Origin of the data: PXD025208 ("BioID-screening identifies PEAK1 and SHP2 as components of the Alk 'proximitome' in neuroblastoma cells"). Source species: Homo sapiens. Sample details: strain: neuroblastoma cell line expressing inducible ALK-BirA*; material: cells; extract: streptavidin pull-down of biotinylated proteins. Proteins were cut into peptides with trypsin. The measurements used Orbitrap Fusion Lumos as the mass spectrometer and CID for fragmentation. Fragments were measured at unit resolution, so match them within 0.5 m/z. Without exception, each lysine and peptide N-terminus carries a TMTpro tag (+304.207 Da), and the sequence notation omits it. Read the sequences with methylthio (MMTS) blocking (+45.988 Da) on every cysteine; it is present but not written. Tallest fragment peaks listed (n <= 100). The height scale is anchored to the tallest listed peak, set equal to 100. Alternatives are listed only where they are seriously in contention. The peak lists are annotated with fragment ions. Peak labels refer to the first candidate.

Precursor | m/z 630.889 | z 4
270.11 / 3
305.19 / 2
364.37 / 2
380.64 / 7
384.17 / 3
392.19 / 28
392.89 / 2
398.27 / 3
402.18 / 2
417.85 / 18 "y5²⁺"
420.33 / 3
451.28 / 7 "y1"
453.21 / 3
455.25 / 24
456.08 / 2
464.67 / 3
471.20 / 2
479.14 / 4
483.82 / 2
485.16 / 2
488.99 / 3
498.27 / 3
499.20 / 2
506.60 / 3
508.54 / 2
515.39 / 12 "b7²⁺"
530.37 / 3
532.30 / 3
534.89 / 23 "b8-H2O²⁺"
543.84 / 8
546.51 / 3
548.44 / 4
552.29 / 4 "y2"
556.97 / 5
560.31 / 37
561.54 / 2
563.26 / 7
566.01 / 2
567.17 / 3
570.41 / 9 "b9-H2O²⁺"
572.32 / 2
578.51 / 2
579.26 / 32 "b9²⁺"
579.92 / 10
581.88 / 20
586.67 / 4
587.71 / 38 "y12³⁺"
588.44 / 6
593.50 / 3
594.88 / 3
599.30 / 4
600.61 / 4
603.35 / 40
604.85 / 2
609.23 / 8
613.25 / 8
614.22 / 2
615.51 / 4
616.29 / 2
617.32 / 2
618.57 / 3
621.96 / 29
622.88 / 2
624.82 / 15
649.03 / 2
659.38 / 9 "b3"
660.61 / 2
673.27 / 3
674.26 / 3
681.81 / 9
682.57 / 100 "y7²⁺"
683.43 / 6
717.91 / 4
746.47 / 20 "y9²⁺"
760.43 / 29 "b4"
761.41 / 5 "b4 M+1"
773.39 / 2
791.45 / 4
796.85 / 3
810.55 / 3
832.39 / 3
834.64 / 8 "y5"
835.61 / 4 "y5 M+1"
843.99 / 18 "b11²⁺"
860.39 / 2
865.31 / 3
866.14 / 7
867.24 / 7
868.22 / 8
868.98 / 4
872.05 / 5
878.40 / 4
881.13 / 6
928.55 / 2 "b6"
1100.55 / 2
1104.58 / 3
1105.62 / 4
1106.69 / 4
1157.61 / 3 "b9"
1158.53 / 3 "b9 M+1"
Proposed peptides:
* QLLTPATGAPKPQGTK (confidence 0.99)
Modifications: only the fixed ones | Molecular formula: C95[13C]21H197N23[15N]6O31 | Theoretical neutral mass: 2519.5257 Da | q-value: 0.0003 | Protein match: DNA-directed RNA polymerase I subunit RPA1 (POLR1A, O95602) | Taxon: Homo sapiens | Neutral mass: 2519.527 Da | Stretches of unproven order: Q1-L3, P5-A6, G8-A9, P10-K11, P12-G14